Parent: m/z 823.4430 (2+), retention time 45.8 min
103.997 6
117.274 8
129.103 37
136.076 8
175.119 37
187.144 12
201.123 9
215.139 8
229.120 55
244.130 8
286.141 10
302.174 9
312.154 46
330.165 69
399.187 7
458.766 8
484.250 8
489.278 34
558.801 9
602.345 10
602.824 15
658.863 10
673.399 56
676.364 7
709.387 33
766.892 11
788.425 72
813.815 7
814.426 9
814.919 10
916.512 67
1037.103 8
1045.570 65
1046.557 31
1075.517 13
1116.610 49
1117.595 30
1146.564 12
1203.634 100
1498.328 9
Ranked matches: {"LDTLSAEKDALSGAVR": "99%"}
Formula: C69H120N20O26
Precursor mass error: +1.9 ppm
Explained intensity: 78%
Source protein: Huntingtin-interacting protein 1-related protein (HIP1R, O75146)
Organism: Homo sapiens
Observed mass: 1644.871 Da
Order taken from the database: A10-L11, S12-V15
Marked peaks: 175.12: y1, 187.14: int(TL-CO), 201.12: a2, 215.14: int(TL), 229.12: b2, 244.13: int(KD), 302.17: a3, 312.15: b3-H2O, 330.17: b3, 458.77: y9^2, 489.28: y5, 558.80: y11^2, 658.86: y13^2, 673.40: y7, 709.39: y14^2, 766.89: y15^2, 788.43: y8, 814.43: precursor-H2O^2, 814.92: precursor-NH3^2, 916.51: y9, 1045.57: y10, 1116.61: y11, 1203.63: y12

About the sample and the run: Sample origin: Homo sapiens. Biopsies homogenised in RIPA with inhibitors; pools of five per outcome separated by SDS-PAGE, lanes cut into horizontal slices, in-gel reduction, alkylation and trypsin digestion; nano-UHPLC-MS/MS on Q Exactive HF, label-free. Conditions of this sample: run type: fraction series; material: kidney cortex biopsy, pooled; fraction: gel slice 06. The digestion used trypsin. Instrument used: Q Exactive HF.